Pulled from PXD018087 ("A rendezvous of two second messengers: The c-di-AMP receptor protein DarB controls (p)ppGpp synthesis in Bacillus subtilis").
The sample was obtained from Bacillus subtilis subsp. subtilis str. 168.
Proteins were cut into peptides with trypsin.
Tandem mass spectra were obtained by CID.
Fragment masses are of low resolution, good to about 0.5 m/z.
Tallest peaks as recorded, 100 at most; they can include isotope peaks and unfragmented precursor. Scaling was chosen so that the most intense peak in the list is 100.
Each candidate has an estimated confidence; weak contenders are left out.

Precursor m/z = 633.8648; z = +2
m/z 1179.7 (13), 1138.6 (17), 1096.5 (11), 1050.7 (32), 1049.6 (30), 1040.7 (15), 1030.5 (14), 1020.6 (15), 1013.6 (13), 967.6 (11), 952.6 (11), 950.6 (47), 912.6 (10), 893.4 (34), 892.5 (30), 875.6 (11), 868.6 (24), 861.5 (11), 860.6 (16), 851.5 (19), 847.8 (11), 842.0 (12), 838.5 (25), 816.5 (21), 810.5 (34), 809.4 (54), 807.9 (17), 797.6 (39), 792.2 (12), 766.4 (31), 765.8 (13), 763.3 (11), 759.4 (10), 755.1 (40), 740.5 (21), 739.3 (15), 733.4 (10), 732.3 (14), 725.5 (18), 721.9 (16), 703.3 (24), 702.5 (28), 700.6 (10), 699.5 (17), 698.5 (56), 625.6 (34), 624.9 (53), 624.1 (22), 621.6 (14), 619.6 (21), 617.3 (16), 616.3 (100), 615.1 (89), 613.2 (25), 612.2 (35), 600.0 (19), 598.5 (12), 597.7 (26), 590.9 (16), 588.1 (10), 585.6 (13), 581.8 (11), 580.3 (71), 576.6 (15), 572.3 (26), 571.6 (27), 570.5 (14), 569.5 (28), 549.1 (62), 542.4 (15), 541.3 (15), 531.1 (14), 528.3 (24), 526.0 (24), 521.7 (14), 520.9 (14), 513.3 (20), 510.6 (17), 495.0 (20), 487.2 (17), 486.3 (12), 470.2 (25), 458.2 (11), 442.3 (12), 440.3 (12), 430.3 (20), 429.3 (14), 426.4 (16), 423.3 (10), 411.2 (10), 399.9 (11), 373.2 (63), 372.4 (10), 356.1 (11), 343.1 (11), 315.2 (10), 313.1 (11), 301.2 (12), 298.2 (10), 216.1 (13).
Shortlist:
* PEGWVAVVKPGK [moderate, 70%]
Annotation:
698.5	y7
624.9	parent-H2O 2+
797.6	y8
569.5	b5
470.2	b4
838.5	b8
528.3	y5
699.5	y7 isotope
1040.7	y10
541.3	a5
429.3	y4
570.5	b5 isotope
585.6	y11 2+
301.2	y3
442.3	a4